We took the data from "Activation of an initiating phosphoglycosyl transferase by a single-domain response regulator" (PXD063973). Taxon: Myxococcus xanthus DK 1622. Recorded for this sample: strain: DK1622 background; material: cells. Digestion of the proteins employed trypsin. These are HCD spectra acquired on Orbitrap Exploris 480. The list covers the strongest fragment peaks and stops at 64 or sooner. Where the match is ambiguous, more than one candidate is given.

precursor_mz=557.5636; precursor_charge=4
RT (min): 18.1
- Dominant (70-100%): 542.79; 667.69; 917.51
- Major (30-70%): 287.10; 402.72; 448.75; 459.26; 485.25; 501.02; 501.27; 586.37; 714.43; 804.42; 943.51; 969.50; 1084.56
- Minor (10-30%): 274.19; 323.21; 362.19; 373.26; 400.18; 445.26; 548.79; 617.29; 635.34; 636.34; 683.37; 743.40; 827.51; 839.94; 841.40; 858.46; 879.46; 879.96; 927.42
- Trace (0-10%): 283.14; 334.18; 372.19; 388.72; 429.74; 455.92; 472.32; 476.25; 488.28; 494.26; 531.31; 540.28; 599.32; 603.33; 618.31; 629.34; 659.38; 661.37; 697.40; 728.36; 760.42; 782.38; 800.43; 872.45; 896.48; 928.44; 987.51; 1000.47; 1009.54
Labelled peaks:
- int. PPK, 323.21
- y(11)^3, 362.19
- y(9)^2, 429.74
- y(14)^3, 455.92
- y(10)-18^2, 485.25
- y(10)^2, 494.26
- y(20)^4, 501.02
- y(20)^4 isotope, 501.27
- y(11)^2, 542.79
- y(12)^2, 599.32
- y(19)^3, 635.34
- int. PPKPES, 636.34
- y(20)^3, 667.69
- y(14)^2, 683.37
- y(17)^2, 839.94
- y(9), 858.46
- y(19)-18^2, 943.51
- y(10)-18, 969.50
- y(10), 987.51
- y(11), 1084.56
Call: ILPPKPESPALPEGAKAEGTKP
Est. probability: 90%
Theoretical neutral mass: 2226.2260 Da | Share of listed intensity explained: 45% | Bond coverage: 8 of 21 | Protein's organism: Myxococcus xanthus